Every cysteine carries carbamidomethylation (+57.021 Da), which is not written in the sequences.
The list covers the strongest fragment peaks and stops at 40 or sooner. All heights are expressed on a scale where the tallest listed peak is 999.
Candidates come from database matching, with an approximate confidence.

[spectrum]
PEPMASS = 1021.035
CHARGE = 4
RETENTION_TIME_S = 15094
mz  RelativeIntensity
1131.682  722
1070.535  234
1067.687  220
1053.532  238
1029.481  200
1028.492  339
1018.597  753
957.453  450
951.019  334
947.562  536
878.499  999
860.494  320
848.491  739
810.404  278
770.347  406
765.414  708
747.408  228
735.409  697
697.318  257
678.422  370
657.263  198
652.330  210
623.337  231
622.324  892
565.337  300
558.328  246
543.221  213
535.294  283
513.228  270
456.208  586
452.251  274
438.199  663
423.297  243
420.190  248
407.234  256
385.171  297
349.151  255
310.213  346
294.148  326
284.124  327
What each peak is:
| m/z | ion |
|---|---|
| 294.148 | y2 |
| 407.234 | y3 |
| 535.294 | y4 |
| 622.324 | y5 |
| 735.409 | y6 |
| 848.491 | y7 |
| 947.562 | y8 |
| 1018.597 | y9 |
| 1131.682 | y10 |
| 951.019 | y17^2+ |
| 385.171 | b4 |
| 456.208 | b5 |
| 652.330 | b7 |
| 765.414 | b8 |
| 878.499 | b9 |
| 558.328 | y5-CH4SO |
| 1067.687 | y10-CH4SO |
| 438.199 | b5-H2O |
| 747.408 | b8-H2O |
| 860.494 | b9-H2O |
| 284.124 | internal PAD |
| 310.213 | internal PVI |
| 423.297 | internal PVIL |
| 452.251 | internal PSAPV |
| 513.228 | internal PSAEQ |
| 543.221 | internal PADMQ |
| 565.337 | internal PSAPVI |
| 657.263 | internal PADMQN |
Sequence: EAPSAPVILPSAEQTTLEASSTPADMQNILAVLLSQLM[+15.9949]K
ID confidence: high, 90%
Monoisotopic mass: 4080.1010 Da
Bonds covered: 15 of 38
Protein match: Cyclin-dependent kinase 12 (CDK12, Q9NYV4)
Measured neutral mass: 4080.111 Da

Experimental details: The specimen is from Homo sapiens. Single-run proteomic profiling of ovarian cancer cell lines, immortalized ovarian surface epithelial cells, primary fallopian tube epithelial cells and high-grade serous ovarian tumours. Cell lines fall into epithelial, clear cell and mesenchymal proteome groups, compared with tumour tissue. Conditions of this sample: material: cell line; strain: OVCAR5. Proteins were cut into peptides with trypsin. Method used for fragmentation: HCD.